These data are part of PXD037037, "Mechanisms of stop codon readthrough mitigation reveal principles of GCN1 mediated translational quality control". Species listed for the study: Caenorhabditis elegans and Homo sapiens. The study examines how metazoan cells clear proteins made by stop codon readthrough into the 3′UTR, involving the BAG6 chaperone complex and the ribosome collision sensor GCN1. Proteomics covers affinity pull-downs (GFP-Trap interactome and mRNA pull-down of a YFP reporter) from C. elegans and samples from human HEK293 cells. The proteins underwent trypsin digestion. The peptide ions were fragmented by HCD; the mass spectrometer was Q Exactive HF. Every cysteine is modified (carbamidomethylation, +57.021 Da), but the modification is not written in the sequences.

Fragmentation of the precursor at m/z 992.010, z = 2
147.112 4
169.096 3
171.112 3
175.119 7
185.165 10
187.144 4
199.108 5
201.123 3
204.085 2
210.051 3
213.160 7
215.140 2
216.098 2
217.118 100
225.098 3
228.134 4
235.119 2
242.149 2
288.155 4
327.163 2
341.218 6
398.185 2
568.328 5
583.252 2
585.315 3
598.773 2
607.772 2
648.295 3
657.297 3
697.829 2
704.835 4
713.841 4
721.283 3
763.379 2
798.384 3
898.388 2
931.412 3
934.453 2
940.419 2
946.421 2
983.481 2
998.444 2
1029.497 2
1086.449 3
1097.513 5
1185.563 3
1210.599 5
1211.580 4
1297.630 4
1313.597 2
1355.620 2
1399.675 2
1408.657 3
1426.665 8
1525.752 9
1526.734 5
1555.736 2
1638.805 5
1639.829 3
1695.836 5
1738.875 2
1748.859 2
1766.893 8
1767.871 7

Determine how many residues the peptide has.
19 residues.

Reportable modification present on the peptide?
None.

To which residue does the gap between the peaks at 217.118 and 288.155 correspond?
For a gap of 71.037, the match is alanine (A), with residue mass 71.037.

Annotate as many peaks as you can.
mz,ion
217.118,y(2)+
288.155,y(3)+
1555.736,y(15)+
213.160,b(2)+
341.218,b(3)+
1097.513,b(10)+
1210.599,b(11)+
1297.630,b(12)+
1426.665,b(13)+
713.841,b(13)++
1525.752,b(14)+
763.379,b(14)++
1638.805,b(15)+
1695.836,b(16)+
1766.893,b(17)+
199.108,y(2)-H2O+
327.163,y(4)-H2O+
1408.657,b(13)-H2O+
704.835,b(13)-H2O++
1748.859,b(17)-H2O+
185.165,a(2)+
983.481,precursor-NH3++
169.096,int. AP
171.112,int. LG
201.123,int. LS
216.098,int. QS
228.134,int. VQ
242.149,int. LGA

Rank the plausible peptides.
IVQSTTNSEHLSEVLGAPT (secure)

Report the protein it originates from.
EGF-like domain-containing protein (kola-2, Q21850, Caenorhabditis elegans), residues 1058 to 1076.

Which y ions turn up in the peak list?
y2, y3 and y15.

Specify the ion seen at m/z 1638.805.
The peak at m/z 1638.805 is b(15)+: the first 15 residues (IVQSTTNSEHLSEVL), charge 1+.

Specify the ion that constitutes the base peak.
The peak at m/z 217.118 is assigned to y(2)+, which represents the last 2 residues (PT), charge 1+.